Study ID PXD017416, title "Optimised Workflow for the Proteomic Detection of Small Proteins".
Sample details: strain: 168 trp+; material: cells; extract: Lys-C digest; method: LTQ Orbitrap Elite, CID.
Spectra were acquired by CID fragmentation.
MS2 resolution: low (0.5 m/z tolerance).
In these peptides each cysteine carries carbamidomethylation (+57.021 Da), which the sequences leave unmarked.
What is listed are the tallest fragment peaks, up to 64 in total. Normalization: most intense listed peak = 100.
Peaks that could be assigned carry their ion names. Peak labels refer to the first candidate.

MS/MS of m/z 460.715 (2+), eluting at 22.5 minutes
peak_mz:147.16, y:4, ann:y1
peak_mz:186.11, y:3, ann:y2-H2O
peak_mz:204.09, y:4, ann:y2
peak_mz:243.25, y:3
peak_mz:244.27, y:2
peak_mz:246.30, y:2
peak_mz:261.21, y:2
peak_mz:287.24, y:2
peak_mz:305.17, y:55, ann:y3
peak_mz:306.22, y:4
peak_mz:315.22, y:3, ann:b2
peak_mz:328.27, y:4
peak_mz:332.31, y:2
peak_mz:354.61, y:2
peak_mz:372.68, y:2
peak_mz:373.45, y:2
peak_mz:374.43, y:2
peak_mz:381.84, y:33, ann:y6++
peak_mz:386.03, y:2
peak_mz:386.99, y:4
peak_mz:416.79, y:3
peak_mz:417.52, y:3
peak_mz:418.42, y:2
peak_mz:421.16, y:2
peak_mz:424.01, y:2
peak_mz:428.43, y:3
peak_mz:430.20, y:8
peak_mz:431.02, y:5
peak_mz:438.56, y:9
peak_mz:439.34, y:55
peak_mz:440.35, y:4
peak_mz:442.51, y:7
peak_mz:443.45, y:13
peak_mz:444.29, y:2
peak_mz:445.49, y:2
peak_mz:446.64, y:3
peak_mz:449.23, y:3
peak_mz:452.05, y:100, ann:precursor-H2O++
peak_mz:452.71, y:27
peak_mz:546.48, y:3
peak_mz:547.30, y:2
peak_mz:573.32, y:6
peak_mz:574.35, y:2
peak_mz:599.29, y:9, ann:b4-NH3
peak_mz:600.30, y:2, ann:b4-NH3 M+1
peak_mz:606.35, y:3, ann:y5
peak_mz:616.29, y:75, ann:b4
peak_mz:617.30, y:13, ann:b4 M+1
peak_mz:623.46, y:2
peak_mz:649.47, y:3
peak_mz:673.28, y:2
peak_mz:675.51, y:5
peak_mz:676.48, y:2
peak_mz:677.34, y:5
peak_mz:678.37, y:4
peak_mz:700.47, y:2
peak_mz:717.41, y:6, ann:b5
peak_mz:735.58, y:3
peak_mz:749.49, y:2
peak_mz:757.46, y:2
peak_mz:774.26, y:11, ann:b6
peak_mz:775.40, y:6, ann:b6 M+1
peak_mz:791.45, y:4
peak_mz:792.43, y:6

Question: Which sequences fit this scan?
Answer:
1. (carb)-DRWDTGK - probable, 85%

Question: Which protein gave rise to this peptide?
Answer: Surfactin synthase subunit 1 (srfAA, P27206), residues 387 to 393.